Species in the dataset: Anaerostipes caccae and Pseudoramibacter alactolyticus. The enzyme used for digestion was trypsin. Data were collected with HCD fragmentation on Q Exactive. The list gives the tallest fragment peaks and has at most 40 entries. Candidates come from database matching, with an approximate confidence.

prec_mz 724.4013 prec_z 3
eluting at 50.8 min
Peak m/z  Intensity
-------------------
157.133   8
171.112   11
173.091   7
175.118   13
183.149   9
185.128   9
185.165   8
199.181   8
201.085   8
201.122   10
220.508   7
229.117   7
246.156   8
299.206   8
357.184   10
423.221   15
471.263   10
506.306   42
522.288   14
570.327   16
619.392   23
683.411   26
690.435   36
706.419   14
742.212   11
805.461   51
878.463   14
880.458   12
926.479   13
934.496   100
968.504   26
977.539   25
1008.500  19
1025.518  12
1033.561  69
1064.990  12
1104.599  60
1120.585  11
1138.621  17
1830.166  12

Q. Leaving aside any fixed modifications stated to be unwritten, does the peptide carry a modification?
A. No modification to report.

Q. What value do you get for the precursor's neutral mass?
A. That works out to 2170.182 Da: (m/z − 1.00728) × 3.

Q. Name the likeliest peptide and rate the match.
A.
  GKDVAVIGGGNVAVEDAIFLAR (confidence 0.99)

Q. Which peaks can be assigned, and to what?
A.
ion	m/z
y1 +R	175.118
y2 +A	246.156
y4 +FL	506.306
y5 +I	619.392
y6 +A	690.435
y7 +D	805.461
y8 +E	934.496
y9 +V	1033.561
y10 +A	1104.599
b5	471.263
b6 +V	570.327
b7 +I	683.411
b11	968.504
b13 +VA	1138.621
int(AI-28)	157.133
int(VA)	171.112
int(AI)	185.128
int(VE-28)	201.122
int(VE)	229.117

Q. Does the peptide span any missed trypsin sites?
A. The sequence shows 1: after K2.

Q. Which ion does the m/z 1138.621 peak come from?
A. The signal at m/z 1138.621 corresponds to b13, namely the first 13 residues (GKDVAVIGGGNVA), charge 1+.

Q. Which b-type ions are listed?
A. b5, b6, b7, b11 and b13.

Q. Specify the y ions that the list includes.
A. y1, y2, y4, y5, y6, y7, y8, y9 and y10.